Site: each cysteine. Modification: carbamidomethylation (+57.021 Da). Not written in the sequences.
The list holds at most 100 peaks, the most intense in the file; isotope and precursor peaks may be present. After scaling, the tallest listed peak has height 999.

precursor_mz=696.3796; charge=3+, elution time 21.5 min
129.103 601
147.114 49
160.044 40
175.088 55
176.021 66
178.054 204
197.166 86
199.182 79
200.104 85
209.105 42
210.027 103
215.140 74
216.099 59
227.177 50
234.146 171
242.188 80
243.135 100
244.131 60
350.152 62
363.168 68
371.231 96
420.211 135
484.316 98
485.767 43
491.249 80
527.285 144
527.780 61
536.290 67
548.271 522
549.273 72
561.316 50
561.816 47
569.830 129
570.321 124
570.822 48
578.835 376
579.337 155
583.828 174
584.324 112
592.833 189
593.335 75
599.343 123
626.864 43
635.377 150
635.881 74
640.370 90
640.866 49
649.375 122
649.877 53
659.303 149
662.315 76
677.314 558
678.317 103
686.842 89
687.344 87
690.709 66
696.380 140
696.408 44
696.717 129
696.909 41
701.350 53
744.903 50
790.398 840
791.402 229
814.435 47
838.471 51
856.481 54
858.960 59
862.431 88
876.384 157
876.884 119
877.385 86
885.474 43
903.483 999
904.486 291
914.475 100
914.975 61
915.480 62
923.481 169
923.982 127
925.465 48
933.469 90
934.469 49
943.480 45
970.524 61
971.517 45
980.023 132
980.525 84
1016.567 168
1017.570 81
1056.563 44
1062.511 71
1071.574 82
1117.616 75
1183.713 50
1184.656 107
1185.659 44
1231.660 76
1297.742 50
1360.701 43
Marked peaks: 129.10 y1-H2O, 147.11 y1, 199.18 int II-CO, 215.14 int TI, 227.18 int II, 234.15 y2, 242.19 b2, 243.14 int IE, 244.13 int DK, 371.23 b3, 420.21 y4, 484.32 b4, 485.77 b8^2, 491.25 y5, 527.29 b9-H2O^2, 527.78 b9-NH3^2, 536.29 b9^2, 548.27 y6, 549.27 y6 iso1, 583.83 b10-H2O^2, 584.32 b10-H2O^2 iso1, 592.83 b10^2, 593.34 b10^2 iso1, 599.34 b5, 640.37 b11-H2O^2, 640.87 b11-H2O^2 iso1, 649.38 b11^2, 649.88 b11^2 iso1, 659.30 y7-H2O, 677.31 y7, 678.32 y7 iso1, 690.71 parent-NH3^3, 696.38 parent^3, 696.72 parent^3 iso1, 744.90 y14^2, 790.40 y8, 791.40 y8 iso1, 838.47 b7-H2O, 856.48 b7, 858.96 y16^2, 885.47 y9-H2O, 903.48 y9, 904.49 y9 iso1, 914.48 y17-H2O^2, 914.98 y17-H2O^2 iso1, 915.48 y17-H2O^2 iso2, 923.48 y17^2, 923.98 y17^2 iso1, 970.52 b8, 980.02 y18^2, 980.53 y18^2 iso1, 1016.57 y10, 1017.57 y10 iso1, 1071.57 b9, 1117.62 y11, 1184.66 b10, 1185.66 b10 iso1, 1231.66 y12, 1297.74 b11, 1360.70 y13
Proposed peptide: KIEIDKENTIIIEGAGESK
Confidence: 99%
Close rivals: none
Elemental formula: C90H155N23O33; Monoisotopic mass: 2086.1158 Da; Bonds covered: 17 of 18; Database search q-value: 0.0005
Apparently also in the isolation window: QSLEASLAETEGR (2+), giving 216.10 b2, 662.32 y6, 862.43 y8, 933.47 y9, 1062.51 y10

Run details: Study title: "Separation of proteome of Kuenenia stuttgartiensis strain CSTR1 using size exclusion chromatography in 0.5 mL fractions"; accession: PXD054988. The sample material stems from Candidatus Kuenenia stuttgartensis. Experimental condition: run type: fraction series; strain: CSTR1; material: cell extract; extract: size exclusion fraction F17 (0.5 mL); fraction: F17. Proteolysis was carried out with trypsin. Spectra were acquired by HCD fragmentation; the instrument was Orbitrap Fusion.